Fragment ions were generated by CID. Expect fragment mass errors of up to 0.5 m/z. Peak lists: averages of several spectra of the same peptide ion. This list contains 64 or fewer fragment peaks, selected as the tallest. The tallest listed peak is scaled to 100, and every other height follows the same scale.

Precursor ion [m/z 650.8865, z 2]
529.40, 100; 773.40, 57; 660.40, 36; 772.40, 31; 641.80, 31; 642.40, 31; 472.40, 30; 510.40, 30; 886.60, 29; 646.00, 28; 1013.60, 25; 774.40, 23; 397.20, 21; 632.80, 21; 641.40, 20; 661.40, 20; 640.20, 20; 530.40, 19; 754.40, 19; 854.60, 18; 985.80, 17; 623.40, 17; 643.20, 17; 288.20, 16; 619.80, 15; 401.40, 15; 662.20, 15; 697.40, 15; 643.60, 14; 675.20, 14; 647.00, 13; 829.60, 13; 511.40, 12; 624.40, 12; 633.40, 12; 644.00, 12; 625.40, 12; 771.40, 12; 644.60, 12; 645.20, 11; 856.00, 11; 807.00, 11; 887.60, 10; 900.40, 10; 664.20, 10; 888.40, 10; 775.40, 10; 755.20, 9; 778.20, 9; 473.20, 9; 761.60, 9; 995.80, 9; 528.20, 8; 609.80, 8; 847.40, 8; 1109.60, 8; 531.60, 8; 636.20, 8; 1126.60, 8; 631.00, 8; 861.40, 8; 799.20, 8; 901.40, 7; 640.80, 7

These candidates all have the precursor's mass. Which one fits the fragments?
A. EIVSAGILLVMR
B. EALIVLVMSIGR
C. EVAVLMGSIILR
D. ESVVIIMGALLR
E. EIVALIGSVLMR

D fits best. Series b and y, matched ions: 5 for A, 3 for B, 6 for C, 15 for D and 6 for E.

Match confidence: high
Matched peaks:
ion	m/z
y3	401.40
y4	472.40
y5	529.40
y6	660.40
y7	773.40
y8	886.60
y9	985.80
b5	528.20
b6	641.40
b7	772.40
b8	829.60
b10	1013.60
b11	1126.60
b4-H2O	397.20
b5-H2O	510.40
b6-H2O	623.40
b7-H2O	754.40
y2 or a3	288.20
precursor-H2O^2	641.80
y4+i	473.20
y5+i	530.40
y6+i	661.40
y7+i	774.40
y8+i	887.60